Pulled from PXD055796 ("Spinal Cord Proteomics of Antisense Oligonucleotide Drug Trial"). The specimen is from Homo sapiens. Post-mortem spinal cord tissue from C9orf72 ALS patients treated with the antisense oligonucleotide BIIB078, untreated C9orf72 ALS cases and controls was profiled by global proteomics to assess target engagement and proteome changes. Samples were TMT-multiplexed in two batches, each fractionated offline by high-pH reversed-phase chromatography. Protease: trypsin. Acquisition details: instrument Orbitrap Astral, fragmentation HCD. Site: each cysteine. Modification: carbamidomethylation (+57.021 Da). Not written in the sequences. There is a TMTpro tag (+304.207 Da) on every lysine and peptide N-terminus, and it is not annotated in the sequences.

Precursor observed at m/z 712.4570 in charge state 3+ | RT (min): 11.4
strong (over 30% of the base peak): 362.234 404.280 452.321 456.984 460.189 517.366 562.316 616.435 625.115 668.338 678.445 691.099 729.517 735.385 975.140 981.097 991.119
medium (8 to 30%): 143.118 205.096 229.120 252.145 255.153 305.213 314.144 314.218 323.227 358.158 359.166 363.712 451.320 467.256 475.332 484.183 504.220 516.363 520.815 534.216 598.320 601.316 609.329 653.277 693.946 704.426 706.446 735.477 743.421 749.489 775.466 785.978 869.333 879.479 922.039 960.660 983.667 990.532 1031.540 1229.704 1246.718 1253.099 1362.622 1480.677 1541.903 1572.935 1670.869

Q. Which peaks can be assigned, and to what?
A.
- y1 +K, 451.320
- y3 +NL, 678.445
- y4 +A, 749.489
- y7(2+) +GPH, 520.815
- b1 +V, 404.280
- b2 +I, 517.366
- b3 +V, 616.435
- b4 +I, 729.517
- b11(2+), 693.946
- prec-H2O(3+), 706.446
- intact tag, 305.213

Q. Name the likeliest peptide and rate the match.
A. VIVIPVGIGPHANLK, 99%

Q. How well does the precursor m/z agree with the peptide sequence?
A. Error +0.2 ppm vs. calculated m/z 712.4569.

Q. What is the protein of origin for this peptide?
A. von Willebrand factor (VWF, P04275), residues 1409 to 1423.

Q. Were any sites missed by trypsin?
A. The peptide contains none.